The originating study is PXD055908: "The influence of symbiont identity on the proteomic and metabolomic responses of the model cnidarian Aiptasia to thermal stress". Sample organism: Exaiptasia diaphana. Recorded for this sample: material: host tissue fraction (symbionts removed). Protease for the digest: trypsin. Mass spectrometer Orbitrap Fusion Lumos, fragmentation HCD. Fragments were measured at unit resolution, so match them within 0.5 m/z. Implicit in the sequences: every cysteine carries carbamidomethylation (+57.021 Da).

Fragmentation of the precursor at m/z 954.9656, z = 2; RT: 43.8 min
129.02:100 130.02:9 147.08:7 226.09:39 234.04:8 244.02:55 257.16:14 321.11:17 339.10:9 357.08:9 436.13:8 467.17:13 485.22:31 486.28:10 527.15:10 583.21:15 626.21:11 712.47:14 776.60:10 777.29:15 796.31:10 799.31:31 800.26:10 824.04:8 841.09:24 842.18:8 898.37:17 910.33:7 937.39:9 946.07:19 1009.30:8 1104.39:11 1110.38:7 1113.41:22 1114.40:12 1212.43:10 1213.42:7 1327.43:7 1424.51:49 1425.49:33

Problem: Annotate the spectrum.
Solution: {"147.08": "y1+", "234.04": "y2+", "321.11": "y3+", "436.13": "y4+", "583.21": "y5+", "799.31": "y7+", "898.37": "y8+", "1113.41": "y10+", "1212.43": "y11+", "1327.43": "y12+", "1424.51": "y13+", "777.29": "y14++", "841.09": "y15++", "357.08": "b3+", "485.22": "b4+", "796.31": "b7+", "1110.38": "b10+", "129.02": "y1-H2O+", "1009.30": "y9-NH3+", "339.10": "b3-H2O+", "467.17": "b4-H2O+", "946.07": "precursor-H2O++", "486.28": "b4+ iso1", "800.26": "y7+ iso1", "1114.40": "y10+ iso1", "1213.42": "y11+ iso1", "1425.49": "y13+ iso1"}

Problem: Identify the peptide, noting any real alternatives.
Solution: [Acetyl]-ADKKPDVSQVSEFDSSK (99%)

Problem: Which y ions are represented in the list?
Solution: y1, y2, y3, y4, y5, y7, y8, y10, y11, y12, y13, y14 and y15.

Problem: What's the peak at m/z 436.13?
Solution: m/z 436.13 is identified as y4+, representing the last 4 residues (DSSK), charge 1+.

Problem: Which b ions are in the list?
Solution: b3, b4, b7 and b10.